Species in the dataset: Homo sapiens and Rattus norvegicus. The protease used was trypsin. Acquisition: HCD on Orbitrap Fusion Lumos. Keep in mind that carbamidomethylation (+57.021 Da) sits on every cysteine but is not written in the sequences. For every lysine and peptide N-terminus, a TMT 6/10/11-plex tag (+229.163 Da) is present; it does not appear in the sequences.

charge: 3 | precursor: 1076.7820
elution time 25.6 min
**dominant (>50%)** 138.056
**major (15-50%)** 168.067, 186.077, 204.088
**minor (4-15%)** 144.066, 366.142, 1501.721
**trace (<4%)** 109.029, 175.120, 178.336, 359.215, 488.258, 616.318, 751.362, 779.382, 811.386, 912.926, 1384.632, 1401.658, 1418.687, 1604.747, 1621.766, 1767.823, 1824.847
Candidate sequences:
1) EEQYN(HexNAc5Hex4Fuc1)STYR	highly likely, 90%
Modified residues: an N-glycan of composition HexNAc5Hex4Fuc1 on N5
Formula: C128[13C]4H207N20[15N]O71
Mass error: -3.0 ppm
Matched intensity: 93%
Cleavages seen: 5 of 8
Observed mass: 3227.324 Da
Residues the ladder does not order: N5-Y8
What each peak is:
ion	m/z
oxonium HexNAc fragment	138.056
oxonium HexNAc fragment	144.066
oxonium HexNAc-2H2O	168.067
y1+	175.120
oxonium HexNAc-H2O	186.077
oxonium HexNAc	204.088
b1+	359.215
oxonium HexHexNAc	366.142
b2+	488.258
b3+	616.318
b4+	779.382
Y1++	811.386
Y2++	912.926
Y0+	1418.687
Y1+	1621.766
Y1+Fuc+	1767.823
Y2+	1824.847